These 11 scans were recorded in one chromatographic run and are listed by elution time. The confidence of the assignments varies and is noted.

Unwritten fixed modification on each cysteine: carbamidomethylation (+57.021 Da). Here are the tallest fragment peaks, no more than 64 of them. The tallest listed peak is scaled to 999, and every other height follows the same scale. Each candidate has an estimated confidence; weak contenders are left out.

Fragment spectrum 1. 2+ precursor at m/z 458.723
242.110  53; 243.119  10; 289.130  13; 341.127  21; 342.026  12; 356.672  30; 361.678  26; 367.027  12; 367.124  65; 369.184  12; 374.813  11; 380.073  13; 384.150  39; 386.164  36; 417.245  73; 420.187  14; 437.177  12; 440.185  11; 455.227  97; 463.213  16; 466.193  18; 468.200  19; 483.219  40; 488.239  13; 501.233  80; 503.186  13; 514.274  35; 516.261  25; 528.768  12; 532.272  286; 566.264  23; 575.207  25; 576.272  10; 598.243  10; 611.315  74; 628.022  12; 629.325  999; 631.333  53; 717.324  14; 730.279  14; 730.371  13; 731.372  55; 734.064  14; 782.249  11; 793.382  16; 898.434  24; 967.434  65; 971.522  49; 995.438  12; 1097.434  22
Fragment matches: y4 = 417.245, y5 = 532.272, y6 = 629.325, y7 = 730.371, internal-PN[Deamidated]GN = 384.150, internal-N[Deamidated]GNV = 386.164, internal-PN[Deamidated]GNV = 483.219
Interpretation: DATPN[Deamidated]GNVK
Match probability: 99%
Calculated monoisotopic mass: 915.4298 Da; Intensity explained: 56%; Bond coverage: 4 of 8; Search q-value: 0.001

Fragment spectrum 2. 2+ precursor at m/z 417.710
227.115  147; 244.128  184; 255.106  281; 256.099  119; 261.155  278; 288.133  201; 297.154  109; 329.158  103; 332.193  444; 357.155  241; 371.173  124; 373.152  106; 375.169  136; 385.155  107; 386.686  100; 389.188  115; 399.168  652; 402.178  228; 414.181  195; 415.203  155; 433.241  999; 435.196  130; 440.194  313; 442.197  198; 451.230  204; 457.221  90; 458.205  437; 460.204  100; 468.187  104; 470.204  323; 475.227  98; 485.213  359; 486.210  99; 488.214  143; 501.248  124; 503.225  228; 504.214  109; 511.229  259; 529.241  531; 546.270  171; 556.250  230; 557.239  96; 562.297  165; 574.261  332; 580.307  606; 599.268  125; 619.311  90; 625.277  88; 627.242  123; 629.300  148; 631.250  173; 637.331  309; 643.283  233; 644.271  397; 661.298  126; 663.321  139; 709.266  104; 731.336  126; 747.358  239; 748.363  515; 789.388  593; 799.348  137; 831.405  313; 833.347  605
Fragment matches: y2 = 261.155, y3 = 332.193, y4 = 433.241, y5 = 580.307, y6 = 637.331, b3 = 255.106, b4 = 402.178, b5 = 503.225, b6 = 574.261, y2-17 = 244.128, y5-18 = 562.297, b4-17 = 385.155, b5-18 = 485.213, b6-18 = 556.250, b6-17 = 557.239, a3 = 227.115, a5 = 475.227, a6 = 546.270, internal-T[Dehydrated]GF = 288.133
Interpretation: NT[Dehydrated]GFTANK
Match probability: 90%
Calculated monoisotopic mass: 833.4032 Da; Intensity explained: 36%; Bond coverage: 5 of 7; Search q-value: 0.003

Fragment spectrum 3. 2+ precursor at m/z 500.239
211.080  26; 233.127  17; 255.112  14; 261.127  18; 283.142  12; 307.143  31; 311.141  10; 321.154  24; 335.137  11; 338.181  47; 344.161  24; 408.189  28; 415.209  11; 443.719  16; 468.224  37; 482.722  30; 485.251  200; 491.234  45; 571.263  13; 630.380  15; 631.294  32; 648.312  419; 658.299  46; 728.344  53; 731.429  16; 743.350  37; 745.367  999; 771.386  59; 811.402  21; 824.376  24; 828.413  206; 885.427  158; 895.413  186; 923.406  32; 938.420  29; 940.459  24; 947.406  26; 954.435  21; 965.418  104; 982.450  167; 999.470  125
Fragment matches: y2 = 338.181, y3 = 485.251, y4 = 648.312, y5 = 745.367, y6 = 828.413, y7 = 885.427, b3 = 255.112, y2-17 = 321.154, y3-17 = 468.224, y4-17 = 631.294, y5-17 = 728.344, b4-17 = 335.137, parent-18^2 = 491.234, parent = 999.470, internal-YF-28 = 283.142, internal-YF = 311.141, internal-T[Dehydrated]PY = 344.161, internal-PYF = 408.189
Interpretation: NGT[Dehydrated]PYFYR
Match probability: 90%
Calculated monoisotopic mass: 998.4610 Da; Intensity explained: 72%; Bond coverage: 6 of 7; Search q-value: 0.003

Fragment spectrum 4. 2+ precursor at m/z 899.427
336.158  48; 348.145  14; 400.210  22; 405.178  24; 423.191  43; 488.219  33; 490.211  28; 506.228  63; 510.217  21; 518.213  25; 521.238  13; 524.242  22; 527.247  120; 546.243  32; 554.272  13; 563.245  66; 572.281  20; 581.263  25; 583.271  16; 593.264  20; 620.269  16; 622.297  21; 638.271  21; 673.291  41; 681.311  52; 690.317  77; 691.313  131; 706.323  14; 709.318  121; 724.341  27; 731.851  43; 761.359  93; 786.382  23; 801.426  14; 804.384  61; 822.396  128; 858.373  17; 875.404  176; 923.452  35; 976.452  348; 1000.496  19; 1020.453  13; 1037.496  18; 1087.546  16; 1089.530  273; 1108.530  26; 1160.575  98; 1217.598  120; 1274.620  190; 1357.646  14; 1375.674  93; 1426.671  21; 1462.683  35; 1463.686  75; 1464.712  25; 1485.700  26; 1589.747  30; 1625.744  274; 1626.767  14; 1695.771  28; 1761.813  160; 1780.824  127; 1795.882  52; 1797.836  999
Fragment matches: y5 = 527.247, y6 = 690.317, y7 = 761.359, y8 = 875.404, y9 = 976.452, y10 = 1089.530, y11 = 1160.575, y12 = 1217.598, y13 = 1274.620, y14 = 1375.674, y15 = 1462.683, y15^2 = 731.851, y16 = 1625.744, b3 = 336.158, b4 = 423.191, b5 = 524.242, b6 = 581.263, b7 = 638.271, b8 = 709.318, b9 = 822.396, b10 = 923.452, b11 = 1037.496, b12 = 1108.530, y6-17 = 673.291, y8-17 = 858.373, y11-17^2 = 572.281, y14-18 = 1357.646, b4-18 = 405.178, b5-18 = 506.228, b6-18 = 563.245, b7-18 = 620.269, b8-18 = 691.313, b9-18 = 804.384, b11-17 = 1020.453, parent = 1797.836
Interpretation: TAYSTGGAITNAYTN[Ammonia-loss]GPR
Match probability: 65%

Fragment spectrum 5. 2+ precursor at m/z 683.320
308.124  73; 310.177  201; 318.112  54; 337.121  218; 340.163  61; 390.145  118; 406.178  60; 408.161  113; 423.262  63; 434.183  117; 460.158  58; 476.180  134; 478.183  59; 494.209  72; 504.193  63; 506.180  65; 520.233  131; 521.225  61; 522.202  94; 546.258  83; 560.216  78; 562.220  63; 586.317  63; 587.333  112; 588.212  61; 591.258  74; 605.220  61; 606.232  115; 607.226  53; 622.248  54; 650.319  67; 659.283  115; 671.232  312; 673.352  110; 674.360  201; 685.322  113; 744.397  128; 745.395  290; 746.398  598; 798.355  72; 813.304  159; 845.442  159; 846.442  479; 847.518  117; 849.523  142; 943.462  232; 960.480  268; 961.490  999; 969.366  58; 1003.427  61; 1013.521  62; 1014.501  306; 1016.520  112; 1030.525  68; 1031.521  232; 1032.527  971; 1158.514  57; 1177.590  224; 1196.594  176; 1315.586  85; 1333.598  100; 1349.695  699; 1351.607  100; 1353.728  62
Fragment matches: y2 = 310.177, y3 = 423.262, y4 = 586.317, y5 = 673.352, y6 = 744.397, y7 = 845.442, y8 = 960.480, y9 = 1031.521, b4 = 406.178, b6 = 622.248, b3-17 = 318.112, b6-17 = 605.220
Interpretation: NGYAN[Deamidated]TASYLYK
Match probability: 85%
Next best: N[Deamidated]GYANTASYLYK - 5%
Calculated monoisotopic mass: 1364.6248 Da; Intensity explained: 14%; Bond coverage: 8 of 11; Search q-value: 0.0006

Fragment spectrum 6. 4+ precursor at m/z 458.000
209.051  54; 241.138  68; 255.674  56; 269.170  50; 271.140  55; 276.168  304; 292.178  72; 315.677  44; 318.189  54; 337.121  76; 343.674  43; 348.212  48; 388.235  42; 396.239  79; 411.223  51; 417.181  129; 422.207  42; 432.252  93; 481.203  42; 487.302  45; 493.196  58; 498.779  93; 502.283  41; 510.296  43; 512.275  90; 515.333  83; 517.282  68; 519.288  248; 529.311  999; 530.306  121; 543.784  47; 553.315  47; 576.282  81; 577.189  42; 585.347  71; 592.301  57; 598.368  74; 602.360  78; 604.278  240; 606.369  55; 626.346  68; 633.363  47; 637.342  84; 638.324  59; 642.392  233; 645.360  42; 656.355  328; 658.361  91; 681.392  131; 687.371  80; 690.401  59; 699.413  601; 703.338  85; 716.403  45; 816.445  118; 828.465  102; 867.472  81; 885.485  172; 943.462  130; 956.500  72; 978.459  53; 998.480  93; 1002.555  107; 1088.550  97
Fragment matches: y2 = 276.168, y5 = 529.311, y6 = 642.392, y7 = 699.413, y8 = 828.465, y9 = 885.485, b4 = 517.282, b6 = 816.445, y5-17 = 512.275, y9-18 = 867.472
Interpretation: KKEMIWQGEGLGT[Dehydrated]LTR
Match probability: 45%
Next best: KKEMIWQGEGIGT[Dehydrated]LTR - 45%

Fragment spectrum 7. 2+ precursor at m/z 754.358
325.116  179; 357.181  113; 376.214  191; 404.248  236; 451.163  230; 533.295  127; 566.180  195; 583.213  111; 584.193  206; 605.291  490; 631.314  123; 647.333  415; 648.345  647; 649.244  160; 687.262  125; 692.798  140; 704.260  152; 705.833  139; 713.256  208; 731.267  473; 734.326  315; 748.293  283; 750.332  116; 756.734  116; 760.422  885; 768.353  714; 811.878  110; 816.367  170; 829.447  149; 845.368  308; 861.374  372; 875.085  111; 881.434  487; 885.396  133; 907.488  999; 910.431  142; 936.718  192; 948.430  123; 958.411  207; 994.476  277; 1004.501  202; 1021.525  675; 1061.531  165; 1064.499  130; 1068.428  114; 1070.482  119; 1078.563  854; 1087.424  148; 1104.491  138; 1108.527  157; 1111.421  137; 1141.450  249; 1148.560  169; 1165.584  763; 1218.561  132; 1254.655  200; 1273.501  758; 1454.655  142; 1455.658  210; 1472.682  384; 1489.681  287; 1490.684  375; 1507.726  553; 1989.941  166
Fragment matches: y4 = 404.248, y5 = 533.295, y6 = 647.333, y7 = 760.422, y8 = 907.488, y9 = 1021.525, y10 = 1078.563, y11 = 1165.584, y14^2 = 705.833, b8 = 748.293, b9 = 861.374, y9-17 = 1004.501, y10-17 = 1061.531, y11-17 = 1148.560, b4-18 = 325.116, b7-18 = 583.213, b7-17 = 584.193, b8-17 = 731.267, b11-17 = 1087.424
Interpretation: N[Ammonia-loss]GTSSGNFLNELSGK
Match probability: 70%

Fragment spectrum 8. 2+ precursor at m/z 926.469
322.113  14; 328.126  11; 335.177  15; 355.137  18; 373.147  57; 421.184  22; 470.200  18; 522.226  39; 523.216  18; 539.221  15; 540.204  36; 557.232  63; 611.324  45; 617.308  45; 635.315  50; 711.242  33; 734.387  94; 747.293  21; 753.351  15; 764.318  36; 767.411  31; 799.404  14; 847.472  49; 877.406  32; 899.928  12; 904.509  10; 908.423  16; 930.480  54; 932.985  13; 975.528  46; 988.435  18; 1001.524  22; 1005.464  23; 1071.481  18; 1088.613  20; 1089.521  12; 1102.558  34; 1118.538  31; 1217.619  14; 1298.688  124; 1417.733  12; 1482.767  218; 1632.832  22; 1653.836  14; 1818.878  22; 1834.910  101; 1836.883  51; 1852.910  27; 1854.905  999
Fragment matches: y7 = 764.318, y8 = 877.406, y10 = 1005.464, y11 = 1118.538, y12 = 1217.619, b3 = 322.113, b4 = 421.184, b5 = 522.226, b6 = 635.315, b7 = 734.387, b8 = 847.472, b10 = 975.528, b11 = 1088.613, b14 = 1417.733, b16 = 1632.832, y7-17 = 747.293, y10-17 = 988.435, b6-18 = 617.308, b13-18 = 1298.688
Interpretation: SN[Ammonia-loss]HVTIVLGAINNTQSNS
Match probability: 70%

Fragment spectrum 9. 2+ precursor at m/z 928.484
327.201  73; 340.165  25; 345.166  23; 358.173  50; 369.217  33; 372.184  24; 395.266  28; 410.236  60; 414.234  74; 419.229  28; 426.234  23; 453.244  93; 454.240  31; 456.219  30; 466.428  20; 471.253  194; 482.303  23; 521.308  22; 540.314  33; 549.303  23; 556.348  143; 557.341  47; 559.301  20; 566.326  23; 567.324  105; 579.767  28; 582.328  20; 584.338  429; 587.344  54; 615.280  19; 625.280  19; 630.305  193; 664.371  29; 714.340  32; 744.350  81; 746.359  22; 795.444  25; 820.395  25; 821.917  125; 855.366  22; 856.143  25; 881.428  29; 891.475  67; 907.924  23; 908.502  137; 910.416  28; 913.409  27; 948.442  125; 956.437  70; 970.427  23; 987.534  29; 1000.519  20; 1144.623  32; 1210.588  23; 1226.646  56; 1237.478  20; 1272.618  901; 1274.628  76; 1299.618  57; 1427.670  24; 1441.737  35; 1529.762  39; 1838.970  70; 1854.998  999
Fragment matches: y6 = 630.305, y7 = 744.350, y9 = 948.442, y12 = 1272.618, y15 = 1529.762, y16^2 = 821.917, b3 = 327.201, b4 = 414.234, b5 = 471.253, b6 = 584.338, b8 = 795.444, b9 = 908.502, b12 = 1226.646, y11-17^2 = 579.767, b5-18 = 453.244, b6-18 = 566.326, b7-17 = 664.371
Interpretation: NVISGLPNIGFNPDDGVK
Match probability: 99%
Calculated monoisotopic mass: 1854.9476 Da; Intensity explained: 49%; Bond coverage: 9 of 17; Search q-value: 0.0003; Specificity: one end was not made by the enzyme

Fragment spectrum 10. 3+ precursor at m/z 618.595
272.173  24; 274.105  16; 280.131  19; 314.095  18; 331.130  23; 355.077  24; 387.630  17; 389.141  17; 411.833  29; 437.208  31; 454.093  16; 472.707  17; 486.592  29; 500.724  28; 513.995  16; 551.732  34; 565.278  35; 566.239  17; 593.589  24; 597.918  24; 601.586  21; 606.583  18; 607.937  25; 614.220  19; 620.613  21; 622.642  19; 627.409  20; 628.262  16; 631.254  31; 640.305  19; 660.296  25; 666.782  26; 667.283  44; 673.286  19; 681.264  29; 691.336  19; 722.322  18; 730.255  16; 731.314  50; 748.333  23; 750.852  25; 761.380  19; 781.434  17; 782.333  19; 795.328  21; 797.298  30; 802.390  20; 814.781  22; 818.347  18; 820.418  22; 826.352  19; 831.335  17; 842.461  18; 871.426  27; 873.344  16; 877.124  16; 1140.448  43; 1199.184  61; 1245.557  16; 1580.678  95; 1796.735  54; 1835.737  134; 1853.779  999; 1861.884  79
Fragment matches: nothing assigned
Interpretation: unidentified

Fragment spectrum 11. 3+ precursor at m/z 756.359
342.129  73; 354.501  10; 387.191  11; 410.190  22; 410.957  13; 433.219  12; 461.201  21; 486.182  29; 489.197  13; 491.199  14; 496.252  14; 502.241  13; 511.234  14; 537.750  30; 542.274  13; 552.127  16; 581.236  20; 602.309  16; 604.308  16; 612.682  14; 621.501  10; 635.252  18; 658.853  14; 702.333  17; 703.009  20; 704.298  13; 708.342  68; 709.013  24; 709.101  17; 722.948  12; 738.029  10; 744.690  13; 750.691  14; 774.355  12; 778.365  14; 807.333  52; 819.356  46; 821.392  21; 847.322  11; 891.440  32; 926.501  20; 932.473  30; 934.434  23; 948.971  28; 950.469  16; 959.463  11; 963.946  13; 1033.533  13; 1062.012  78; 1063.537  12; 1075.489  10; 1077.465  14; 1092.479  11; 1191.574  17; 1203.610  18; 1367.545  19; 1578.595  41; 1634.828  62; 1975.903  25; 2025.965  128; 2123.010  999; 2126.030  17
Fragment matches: y4 = 496.252, y7 = 819.356, y7^2 = 410.190, y11 = 1203.610, y11^2 = 602.309, y12^2 = 658.853, y15 = 1634.828, y16^2 = 891.440, y17^2 = 948.971, y18 = 2025.965, y19 = 2123.010, y19^2 = 1062.012, y19^3 = 708.342, b5 = 486.182, parent-17^3 = 750.691, internal-PED = 342.129, internal-PEDF = 489.197
Interpretation: GSPEDFGNFITAVIHEGSFDK
Match probability: 90%
Calculated monoisotopic mass: 2266.0542 Da; Intensity explained: 68%; Bond coverage: 9 of 20; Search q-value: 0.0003; Specificity: one end was not made by the enzyme

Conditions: Derived from Flavobacterium johnsoniae. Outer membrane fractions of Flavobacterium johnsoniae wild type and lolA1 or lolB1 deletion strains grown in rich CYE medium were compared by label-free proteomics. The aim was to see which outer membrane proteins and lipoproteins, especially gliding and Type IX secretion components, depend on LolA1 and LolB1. The protease used was trypsin. MS instrument: timsTOF Pro.